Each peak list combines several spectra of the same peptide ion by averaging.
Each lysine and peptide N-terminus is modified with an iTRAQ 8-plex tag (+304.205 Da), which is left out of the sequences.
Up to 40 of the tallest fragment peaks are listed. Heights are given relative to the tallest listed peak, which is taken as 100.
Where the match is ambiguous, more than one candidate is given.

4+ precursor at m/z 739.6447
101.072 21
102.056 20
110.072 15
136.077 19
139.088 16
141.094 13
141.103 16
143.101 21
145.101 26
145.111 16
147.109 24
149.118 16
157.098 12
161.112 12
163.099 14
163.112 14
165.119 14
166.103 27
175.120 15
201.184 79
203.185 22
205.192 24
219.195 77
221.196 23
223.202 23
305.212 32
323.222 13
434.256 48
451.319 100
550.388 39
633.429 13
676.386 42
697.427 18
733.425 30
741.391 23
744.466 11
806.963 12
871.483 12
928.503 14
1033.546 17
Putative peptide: EIELEDKFENM(+15.99)GAQM(+15.99)VK
How sure: 0.99
Modifications: oxidation on M11 and oxidation on M15
Matched intensity: 42%
Bond coverage: 10 of 16
Organism: Escherichia coli
Residues the ladder does not order: I2-E3, L4-D6, M11-Q14
Identified fragments: {"451.319": "y1", "434.256": "b1", "676.386": "b3", "550.388": "y2", "305.212": "intact tag", "733.425": "b7++", "101.072": "immonium Q", "102.056": "immonium E", "697.427": "y3", "1033.546": "b6", "928.503": "b10++", "633.429": "y3-CH4SO", "806.963": "b8++", "871.483": "b9++"}

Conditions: Taxonomy: Escherichia coli. Fragmentation used: HCD.